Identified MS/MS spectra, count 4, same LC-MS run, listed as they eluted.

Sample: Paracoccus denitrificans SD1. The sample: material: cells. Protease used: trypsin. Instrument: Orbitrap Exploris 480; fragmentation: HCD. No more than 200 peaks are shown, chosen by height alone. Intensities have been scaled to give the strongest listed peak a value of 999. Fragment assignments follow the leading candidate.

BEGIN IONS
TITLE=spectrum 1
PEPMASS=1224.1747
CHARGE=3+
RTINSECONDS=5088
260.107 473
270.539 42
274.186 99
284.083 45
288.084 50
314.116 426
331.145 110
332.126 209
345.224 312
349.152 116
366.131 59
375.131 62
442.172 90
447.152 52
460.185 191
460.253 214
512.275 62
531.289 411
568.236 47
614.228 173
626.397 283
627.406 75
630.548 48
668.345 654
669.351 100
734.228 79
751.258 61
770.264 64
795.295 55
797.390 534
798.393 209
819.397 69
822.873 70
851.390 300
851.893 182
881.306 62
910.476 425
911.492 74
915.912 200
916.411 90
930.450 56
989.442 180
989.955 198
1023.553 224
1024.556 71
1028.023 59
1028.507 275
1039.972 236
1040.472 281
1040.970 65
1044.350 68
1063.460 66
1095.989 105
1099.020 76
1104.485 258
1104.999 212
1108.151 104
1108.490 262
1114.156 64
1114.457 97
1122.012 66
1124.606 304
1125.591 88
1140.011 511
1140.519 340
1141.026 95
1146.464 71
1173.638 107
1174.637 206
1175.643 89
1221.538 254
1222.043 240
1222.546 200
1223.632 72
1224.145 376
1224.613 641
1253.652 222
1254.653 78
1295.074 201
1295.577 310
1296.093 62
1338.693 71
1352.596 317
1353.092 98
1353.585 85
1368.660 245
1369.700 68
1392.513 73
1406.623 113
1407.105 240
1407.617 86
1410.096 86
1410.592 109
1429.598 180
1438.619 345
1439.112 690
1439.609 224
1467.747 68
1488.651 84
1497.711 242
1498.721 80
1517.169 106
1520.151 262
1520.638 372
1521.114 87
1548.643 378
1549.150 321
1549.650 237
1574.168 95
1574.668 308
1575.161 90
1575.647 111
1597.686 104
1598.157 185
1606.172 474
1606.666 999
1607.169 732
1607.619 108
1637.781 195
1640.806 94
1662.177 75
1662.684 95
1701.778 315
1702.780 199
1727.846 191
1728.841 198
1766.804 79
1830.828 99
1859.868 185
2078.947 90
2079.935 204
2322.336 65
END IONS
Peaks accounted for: {"274.19": "y2", "345.22": "y3", "460.25": "y4", "531.29": "y5", "668.35": "y6", "797.39": "y7", "910.48": "y8", "1023.55": "y9", "512.28": "y9++", "1124.61": "y10", "1253.65": "y11", "1368.66": "y12", "1497.71": "y13", "822.87": "y14++", "1701.78": "y15", "851.39": "y15++", "1830.83": "y16", "915.91": "y16++", "989.44": "y17++", "2078.95": "y18", "1039.97": "y18++", "1104.49": "y19++", "1140.01": "y20++", "1221.54": "y21++", "1295.07": "y22++", "1352.60": "y23++", "1410.10": "y24++", "1438.62": "y25++", "1520.15": "y26++", "1548.64": "y27++", "1606.17": "y28++", "332.13": "b3", "460.19": "b4", "795.30": "b7", "1392.51": "b12", "1637.78": "y15-CH4SO", "819.40": "y15-CH4SO++", "1095.99": "y19-NH3++", "1406.62": "y25-CH4SO++", "1429.60": "y25-H2O++", "1574.17": "y28-CH4SO++", "1597.69": "y28-NH3++", "314.12": "b3-H2O", "442.17": "b4-H2O", "614.23": "b6-H2O", "260.11": "internal-MQ", "288.08": "internal-GDD", "331.15": "internal-AMQ", "375.13": "internal-MQN[Deamidated]", "669.35": "y6 iso1", "798.39": "y7 iso1", "851.89": "y15++ iso1", "916.41": "y16++ iso1", "1024.56": "y9 iso1", "1040.47": "y18++ iso1", "1040.97": "y18++ iso2", "1140.52": "y20++ iso1", "1141.03": "y20++ iso2", "1222.04": "y21++ iso1", "1222.55": "y21++ iso2", "1254.65": "y11 iso1", "1295.58": "y22++ iso1", "1353.09": "y23++ iso1", "1353.59": "y23++ iso2", "1410.59": "y24++ iso1", "1439.11": "y25++ iso1", "1439.61": "y25++ iso2", "1498.72": "y13 iso1", "1549.15": "y27++ iso1", "1549.65": "y27++ iso2", "1574.67": "y28-CH4SO++ iso1", "1575.16": "y28-CH4SO++ iso2", "1606.67": "y28++ iso1", "1607.17": "y28++ iso2", "1702.78": "y15 iso1", "2079.94": "y18 iso1"}
What it could be:
1. EAMQN[Deamidated]GYGDDFYAETFEGM[Oxidation]EDETLLEHADAVR (90%)
PTMs: deamidation on N5 and oxidation on M19
Backbone bonds with an ion: 28 of 31
Species: Paracoccus denitrificans
Order taken from the database: E1-M3, V31-R32

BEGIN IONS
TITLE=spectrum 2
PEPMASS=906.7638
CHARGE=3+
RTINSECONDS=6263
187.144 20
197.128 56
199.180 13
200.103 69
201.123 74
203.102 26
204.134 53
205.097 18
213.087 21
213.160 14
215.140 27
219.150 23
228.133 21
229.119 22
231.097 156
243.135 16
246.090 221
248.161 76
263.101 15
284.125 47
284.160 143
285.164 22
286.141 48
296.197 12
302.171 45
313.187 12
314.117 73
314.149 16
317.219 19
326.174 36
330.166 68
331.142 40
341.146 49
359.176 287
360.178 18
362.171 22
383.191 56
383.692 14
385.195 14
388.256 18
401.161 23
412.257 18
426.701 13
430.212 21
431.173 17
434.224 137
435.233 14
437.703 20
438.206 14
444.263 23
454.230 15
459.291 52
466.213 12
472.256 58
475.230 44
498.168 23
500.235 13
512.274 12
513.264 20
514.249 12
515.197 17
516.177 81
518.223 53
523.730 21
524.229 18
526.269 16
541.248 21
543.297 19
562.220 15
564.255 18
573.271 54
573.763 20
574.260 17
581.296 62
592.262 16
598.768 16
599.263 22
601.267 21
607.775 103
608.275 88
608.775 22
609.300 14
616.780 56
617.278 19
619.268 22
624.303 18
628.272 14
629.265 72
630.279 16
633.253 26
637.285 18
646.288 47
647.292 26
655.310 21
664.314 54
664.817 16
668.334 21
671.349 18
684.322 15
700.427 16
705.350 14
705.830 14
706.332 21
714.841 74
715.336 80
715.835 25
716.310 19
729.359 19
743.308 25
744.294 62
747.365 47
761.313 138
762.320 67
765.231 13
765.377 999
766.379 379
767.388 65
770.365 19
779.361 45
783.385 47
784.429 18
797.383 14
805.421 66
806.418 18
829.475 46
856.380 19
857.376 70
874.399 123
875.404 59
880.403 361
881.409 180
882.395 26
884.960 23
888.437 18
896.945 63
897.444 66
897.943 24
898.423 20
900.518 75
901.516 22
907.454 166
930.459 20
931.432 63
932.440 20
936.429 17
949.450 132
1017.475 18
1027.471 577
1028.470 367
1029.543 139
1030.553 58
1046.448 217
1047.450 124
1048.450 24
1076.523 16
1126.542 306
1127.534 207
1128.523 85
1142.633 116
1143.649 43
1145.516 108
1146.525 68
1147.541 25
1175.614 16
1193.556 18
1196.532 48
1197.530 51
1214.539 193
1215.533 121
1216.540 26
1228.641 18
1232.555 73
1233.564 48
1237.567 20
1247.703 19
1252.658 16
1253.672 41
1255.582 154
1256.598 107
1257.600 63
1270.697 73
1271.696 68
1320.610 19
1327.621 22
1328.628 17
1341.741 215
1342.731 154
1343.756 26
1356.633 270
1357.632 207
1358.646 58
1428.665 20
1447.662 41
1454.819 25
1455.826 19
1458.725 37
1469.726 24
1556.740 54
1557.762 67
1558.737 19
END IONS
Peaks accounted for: {"248.16": "y2", "434.22": "y4", "581.30": "y5", "765.38": "y7", "383.19": "y7++", "880.40": "y8", "1027.47": "y9", "1126.54": "y10", "1255.58": "y11", "1356.63": "y12", "1469.73": "y13", "1556.74": "y14", "200.10": "b2", "747.37": "y7-H2O", "1237.57": "y11-H2O", "770.37": "y14-NH3++", "1076.52": "y20-NH3++", "284.16": "internal-SIT-H2O", "286.14": "internal-DLG", "302.17": "internal-SIT", "330.17": "internal-TEV", "362.17": "internal-VFD", "518.22": "internal-PSFGE", "619.27": "internal-PSFGET", "285.16": "internal-SIT-H2O iso1", "383.69": "y7++ iso1", "766.38": "y7 iso1", "767.39": "y7 iso2", "881.41": "y8 iso1", "1028.47": "y9 iso1", "1357.63": "y12 iso1", "1358.65": "y12 iso2"}
What it could be:
1. QAM[Oxidation]SDLDLGDVSITEVFDPSFGETK via the M+1 peak (85%)
PTMs: oxidation on M3
Backbone bonds with an ion: 12 of 24
Species: Paracoccus denitrificans
Order taken from the database: Q1-A2, M3-V11, P19-S20, G22-E23, T24-K25

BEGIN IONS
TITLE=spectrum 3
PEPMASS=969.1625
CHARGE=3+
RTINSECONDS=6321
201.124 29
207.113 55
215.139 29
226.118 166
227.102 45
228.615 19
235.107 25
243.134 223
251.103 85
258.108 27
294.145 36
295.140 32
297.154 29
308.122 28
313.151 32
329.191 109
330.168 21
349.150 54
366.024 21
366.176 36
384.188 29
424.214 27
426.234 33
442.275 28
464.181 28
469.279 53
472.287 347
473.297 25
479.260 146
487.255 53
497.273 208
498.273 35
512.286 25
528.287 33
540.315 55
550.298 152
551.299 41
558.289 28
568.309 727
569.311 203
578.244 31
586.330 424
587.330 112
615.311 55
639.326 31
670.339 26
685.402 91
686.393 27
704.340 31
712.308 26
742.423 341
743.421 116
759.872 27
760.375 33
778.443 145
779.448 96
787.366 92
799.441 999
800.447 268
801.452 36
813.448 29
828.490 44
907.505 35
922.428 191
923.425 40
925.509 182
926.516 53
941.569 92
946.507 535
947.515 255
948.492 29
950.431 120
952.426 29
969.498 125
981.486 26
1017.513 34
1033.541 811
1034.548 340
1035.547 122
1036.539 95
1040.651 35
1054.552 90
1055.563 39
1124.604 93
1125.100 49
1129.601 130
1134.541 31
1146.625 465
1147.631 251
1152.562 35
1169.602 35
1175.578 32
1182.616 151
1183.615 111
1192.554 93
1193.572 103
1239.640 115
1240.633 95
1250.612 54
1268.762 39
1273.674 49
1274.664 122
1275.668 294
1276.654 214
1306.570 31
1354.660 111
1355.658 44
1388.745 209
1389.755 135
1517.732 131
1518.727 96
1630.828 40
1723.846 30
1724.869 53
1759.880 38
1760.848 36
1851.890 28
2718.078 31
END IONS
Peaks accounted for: {"472.29": "y4", "586.33": "y5", "685.40": "y6", "742.42": "y7", "799.44": "y8", "946.51": "y9", "1033.54": "y10", "1146.63": "y11", "1275.67": "y12", "1388.75": "y13", "1723.85": "y16", "1851.89": "y17", "1169.60": "y21++", "297.15": "b3", "384.19": "b4", "497.27": "b5", "568.31": "b6", "778.44": "b8", "925.51": "b9", "1054.55": "b10", "1182.62": "b11", "1239.64": "b12", "1354.66": "b13", "1517.73": "b14", "1630.83": "b15", "1759.88": "b16", "1129.60": "y11-NH3", "366.18": "b4-H2O", "479.26": "b5-H2O", "550.30": "b6-H2O", "907.51": "b9-H2O", "469.28": "a5", "540.32": "a6", "201.12": "internal-SL", "207.11": "internal-SF-CO", "215.14": "internal-LE-CO", "226.12": "internal-PQ", "235.11": "internal-SF", "243.13": "internal-LE", "258.11": "internal-EQ", "295.14": "internal-PQS-H2O", "313.15": "internal-PQS", "330.17": "internal-ELS", "349.15": "internal-SFGG", "426.23": "internal-PQSL", "487.26": "internal-PLFE", "615.31": "internal-PLFEQ", "498.27": "b5 iso1", "551.30": "b6-H2O iso1", "569.31": "b6 iso1", "587.33": "y5 iso1", "743.42": "y7 iso1", "779.45": "b8 iso1", "800.45": "y8 iso1", "801.45": "y8 iso2", "926.52": "b9 iso1", "947.52": "y9 iso1", "1034.55": "y10 iso1", "1035.55": "y10 iso2", "1055.56": "b10 iso1", "1147.63": "y11 iso1", "1183.62": "b11 iso1", "1240.63": "b12 iso1", "1355.66": "b13 iso1", "1389.76": "y13 iso1", "1518.73": "b14 iso1"}
What it could be:
1. APQSLAPLFEQGN[Deamidated]YLELSFGGVNPTVR (98%)
PTMs: deamidation on N13
Backbone bonds with an ion: 20 of 26
Species: Paracoccus denitrificans
Order taken from the database: A1-Q3, P7-L8, P24-R27

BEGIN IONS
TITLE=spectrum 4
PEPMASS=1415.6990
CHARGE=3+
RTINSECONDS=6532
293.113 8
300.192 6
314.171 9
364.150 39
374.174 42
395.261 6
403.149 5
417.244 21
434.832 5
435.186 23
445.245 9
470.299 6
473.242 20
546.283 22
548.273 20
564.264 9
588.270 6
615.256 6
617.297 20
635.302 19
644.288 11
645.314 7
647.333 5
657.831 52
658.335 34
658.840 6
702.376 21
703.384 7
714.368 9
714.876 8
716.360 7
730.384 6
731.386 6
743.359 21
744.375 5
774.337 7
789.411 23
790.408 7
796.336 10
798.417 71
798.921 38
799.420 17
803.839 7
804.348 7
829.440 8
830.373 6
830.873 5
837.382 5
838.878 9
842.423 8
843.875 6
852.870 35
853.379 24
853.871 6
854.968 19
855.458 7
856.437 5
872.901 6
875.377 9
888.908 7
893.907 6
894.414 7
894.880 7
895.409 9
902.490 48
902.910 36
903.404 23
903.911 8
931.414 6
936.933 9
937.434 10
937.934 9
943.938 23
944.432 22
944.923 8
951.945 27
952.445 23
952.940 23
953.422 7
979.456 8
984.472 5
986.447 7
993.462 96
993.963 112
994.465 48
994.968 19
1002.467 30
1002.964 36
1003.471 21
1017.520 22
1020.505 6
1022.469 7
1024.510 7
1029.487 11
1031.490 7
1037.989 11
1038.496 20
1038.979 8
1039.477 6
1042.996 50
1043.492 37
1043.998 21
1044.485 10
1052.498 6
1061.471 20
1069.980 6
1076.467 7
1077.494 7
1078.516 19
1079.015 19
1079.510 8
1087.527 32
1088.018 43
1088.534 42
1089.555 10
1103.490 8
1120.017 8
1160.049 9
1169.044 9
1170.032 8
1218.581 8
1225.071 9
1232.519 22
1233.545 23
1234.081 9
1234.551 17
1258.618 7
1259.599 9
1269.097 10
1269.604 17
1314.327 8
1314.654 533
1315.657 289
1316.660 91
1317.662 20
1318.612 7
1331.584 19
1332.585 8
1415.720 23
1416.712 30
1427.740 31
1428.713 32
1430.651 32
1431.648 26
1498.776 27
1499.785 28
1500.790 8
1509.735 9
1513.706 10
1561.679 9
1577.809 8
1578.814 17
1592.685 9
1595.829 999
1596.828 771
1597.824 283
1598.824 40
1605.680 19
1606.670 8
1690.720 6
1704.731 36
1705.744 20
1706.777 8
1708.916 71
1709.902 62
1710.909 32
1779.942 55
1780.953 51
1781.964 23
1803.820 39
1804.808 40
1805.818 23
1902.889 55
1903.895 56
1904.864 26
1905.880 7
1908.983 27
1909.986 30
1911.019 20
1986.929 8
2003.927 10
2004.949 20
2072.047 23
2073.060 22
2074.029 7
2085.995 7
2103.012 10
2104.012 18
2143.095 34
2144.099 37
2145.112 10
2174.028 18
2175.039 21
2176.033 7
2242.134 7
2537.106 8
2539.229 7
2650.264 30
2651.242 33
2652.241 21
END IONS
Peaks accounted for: {"417.24": "y3", "546.28": "y4", "702.38": "y6", "789.41": "y7", "902.49": "y8", "1017.52": "y9", "1314.65": "y12", "657.83": "y12++", "1427.74": "y13", "714.37": "y13++", "1498.78": "y14", "1595.83": "y15", "798.42": "y15++", "1708.92": "y16", "854.97": "y16++", "1779.94": "y17", "1908.98": "y18", "2072.05": "y19", "2143.10": "y20", "2242.13": "y21", "374.17": "b3", "473.24": "b4", "588.27": "b5", "774.34": "b7", "875.38": "b8", "1061.47": "b9", "1318.61": "b11", "1605.68": "b14", "1704.73": "b15", "852.87": "b15++", "1803.82": "b16", "1902.89": "b17", "951.95": "b17++", "2003.93": "b18", "1002.47": "b18++", "2103.01": "b19", "2174.03": "b20", "1087.53": "b20++", "1169.04": "b21++", "1269.10": "b23++", "2650.26": "b24", "1577.81": "y15-H2O", "1578.81": "y15-NH3", "843.88": "b15-H2O++", "893.91": "b16-NH3++", "993.46": "b18-H2O++", "2086.00": "b19-NH3", "1043.00": "b19-H2O++", "1078.52": "b20-H2O++", "1160.05": "b21-H2O++", "1225.07": "b22-NH3++", "445.25": "a4", "293.11": "internal-YE", "300.19": "internal-VVT", "314.17": "internal-DVV", "364.15": "internal-AYE", "403.15": "internal-N[Deamidated]GET", "435.19": "internal-AYEA", "658.34": "y12++ iso1", "658.84": "y12++ iso2", "703.38": "y6 iso1", "714.88": "y13++ iso1", "790.41": "y7 iso1", "798.92": "y15++ iso1", "799.42": "y15++ iso2", "853.38": "b15++ iso1", "894.41": "b16-NH3++ iso1", "952.45": "b17++ iso1", "952.94": "b17++ iso2", "993.96": "b18-H2O++ iso1", "994.47": "b18-H2O++ iso2", "994.97": "b18-H2O++ iso3", "1002.96": "b18++ iso1", "1003.47": "b18++ iso2", "1043.49": "b19-H2O++ iso1", "1044.00": "b19-H2O++ iso2", "1079.02": "b20-H2O++ iso1", "1079.51": "b20-H2O++ iso2", "1269.60": "b23++ iso1", "1315.66": "y12 iso1", "1316.66": "y12 iso2", "1317.66": "y12 iso3", "1499.79": "y14 iso1", "1500.79": "y14 iso2", "1596.83": "y15 iso1", "1597.82": "y15 iso2", "1598.82": "y15 iso3", "1606.67": "b14 iso1", "1705.74": "b15 iso1", "1780.95": "y17 iso1", "1781.96": "y17 iso2", "1804.81": "b16 iso1", "1805.82": "b16 iso2", "1903.90": "b17 iso1", "1909.99": "y18 iso1", "2073.06": "y19 iso1", "2104.01": "b19 iso1", "2144.10": "y20 iso1", "2145.11": "y20 iso2", "2175.04": "b20 iso1", "2176.03": "b20 iso2"}
What it could be:
1. IEMVN[Deamidated]GETWKEGDDVVVTVAYEALPAIPEADLSGVELER (90%)
PTMs: deamidation on N5
Backbone bonds with an ion: 27 of 38
Species: Paracoccus denitrificans
Order taken from the database: I1-M3, G6-E7, K10-E11, G12-D14, P28-A30, G34-V35, L37-R39